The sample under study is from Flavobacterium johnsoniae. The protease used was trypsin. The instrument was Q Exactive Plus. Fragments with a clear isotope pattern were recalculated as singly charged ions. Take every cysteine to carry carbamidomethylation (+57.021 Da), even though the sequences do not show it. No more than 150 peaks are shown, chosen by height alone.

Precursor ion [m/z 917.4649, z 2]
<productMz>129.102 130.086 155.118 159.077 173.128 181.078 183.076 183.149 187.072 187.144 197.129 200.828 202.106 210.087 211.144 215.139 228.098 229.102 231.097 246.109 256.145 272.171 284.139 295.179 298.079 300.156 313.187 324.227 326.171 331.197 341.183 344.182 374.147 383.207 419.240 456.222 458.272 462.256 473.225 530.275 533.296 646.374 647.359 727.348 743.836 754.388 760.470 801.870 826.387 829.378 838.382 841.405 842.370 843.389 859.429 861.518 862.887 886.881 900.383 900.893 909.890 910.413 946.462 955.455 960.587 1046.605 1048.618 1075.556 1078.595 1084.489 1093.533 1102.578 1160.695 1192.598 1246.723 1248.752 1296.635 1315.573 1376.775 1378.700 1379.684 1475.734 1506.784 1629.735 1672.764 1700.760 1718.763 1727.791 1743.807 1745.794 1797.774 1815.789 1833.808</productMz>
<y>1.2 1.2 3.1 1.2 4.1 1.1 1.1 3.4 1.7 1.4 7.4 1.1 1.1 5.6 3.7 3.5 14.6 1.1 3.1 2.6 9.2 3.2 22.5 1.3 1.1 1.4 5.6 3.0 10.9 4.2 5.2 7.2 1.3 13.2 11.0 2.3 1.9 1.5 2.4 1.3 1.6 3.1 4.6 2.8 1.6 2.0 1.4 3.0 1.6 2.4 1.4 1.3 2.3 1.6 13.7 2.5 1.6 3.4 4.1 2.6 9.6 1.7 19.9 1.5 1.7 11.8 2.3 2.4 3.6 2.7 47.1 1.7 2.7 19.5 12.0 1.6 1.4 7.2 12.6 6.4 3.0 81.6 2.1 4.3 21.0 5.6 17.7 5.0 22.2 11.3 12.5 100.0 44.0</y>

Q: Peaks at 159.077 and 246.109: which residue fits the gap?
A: For a gap of 87.032, the match is serine (S), with residue mass 87.032.

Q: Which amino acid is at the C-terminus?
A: R, that is, arginine.

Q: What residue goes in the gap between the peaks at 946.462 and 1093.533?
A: Delta = 147.071; match: phenylalanine (F) (residue mass 147.068).

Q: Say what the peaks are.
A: 272.171 y2; 419.240 y3; 647.359 y5; 859.429 y7; 946.462 y8; 1093.533 y9; 1192.598 y10; 1378.700 y11; 1475.734 y12; 159.077 b2; 246.109 b3; 228.098 b3-H2O; 341.183 b4-H2O; 326.171 internal PDL; 383.207 internal PWV; 530.275 internal PWVF; 229.102 b3-H2O isotope

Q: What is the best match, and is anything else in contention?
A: ASSIPWVFSPDLDFPR
Confidence: 99%

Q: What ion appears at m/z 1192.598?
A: m/z 1192.598 corresponds to y10, i.e. the last 10 residues (VFSPDLDFPR), charge 1+.

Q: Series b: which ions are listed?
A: b2 and b3.